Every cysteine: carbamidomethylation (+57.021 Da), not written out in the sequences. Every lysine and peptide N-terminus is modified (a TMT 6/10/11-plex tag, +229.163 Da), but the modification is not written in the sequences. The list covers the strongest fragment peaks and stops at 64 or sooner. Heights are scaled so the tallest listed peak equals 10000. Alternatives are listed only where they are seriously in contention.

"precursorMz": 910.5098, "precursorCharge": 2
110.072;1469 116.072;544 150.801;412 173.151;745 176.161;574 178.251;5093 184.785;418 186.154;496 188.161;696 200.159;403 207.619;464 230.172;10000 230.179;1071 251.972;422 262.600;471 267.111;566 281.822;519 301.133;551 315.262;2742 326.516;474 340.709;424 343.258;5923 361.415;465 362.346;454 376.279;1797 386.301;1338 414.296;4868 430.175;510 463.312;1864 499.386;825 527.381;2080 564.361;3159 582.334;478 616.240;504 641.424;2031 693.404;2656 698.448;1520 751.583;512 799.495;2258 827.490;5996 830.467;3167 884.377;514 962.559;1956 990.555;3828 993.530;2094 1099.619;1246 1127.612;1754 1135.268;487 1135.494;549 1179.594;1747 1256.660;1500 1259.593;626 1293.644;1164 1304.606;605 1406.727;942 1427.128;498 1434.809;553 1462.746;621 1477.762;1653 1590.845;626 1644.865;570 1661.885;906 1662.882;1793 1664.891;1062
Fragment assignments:
y1: 376.279
y2: 463.312
y3: 564.361
y4: 693.404
y5: 830.467
y6: 993.530
y8: 1179.594
y9: 1293.644
y10: 1406.727
y11: 1477.762
b1: 343.258
b2: 414.296
b3: 527.381
b4: 641.424
b5: 698.448
b6: 827.490
b7: 990.555
b8: 1127.612
b9: 1256.660
a1: 315.262
a2: 386.301
a3: 499.386
a6: 799.495
a7: 962.559
a8: 1099.619
internal-HE: 267.111
internal-YH: 301.133
internal-EYH: 430.175
immonium H: 110.072
cleaved tag: 230.172
Leading candidate: LALNGEYHETSK, 0.99
Elemental formula: C75[13C]8H132N18[15N]2O25
Monoisotopic mass: 1818.9882 Da
Precursor error: +9.3 ppm
Matched intensity: 75%
From protein: Ribonucleoside-diphosphate reductase (Dhaf_0267, B8G0R6)
Residues: 310-321
Taxon: Desulfitobacterium hafniense
Residues whose order the peaks leave open: none

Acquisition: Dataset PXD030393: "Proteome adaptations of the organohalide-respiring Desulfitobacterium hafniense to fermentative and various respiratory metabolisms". The biological material was derived from Desulfitobacterium hafniense DCB-2. Sample conditions: strain: DCB-2; material: cells; extract: OFF-Gel peptide fraction; fraction: 05. Proteins were cut into peptides with trypsin. Instrument = Orbitrap Fusion Lumos; fragmentation = HCD.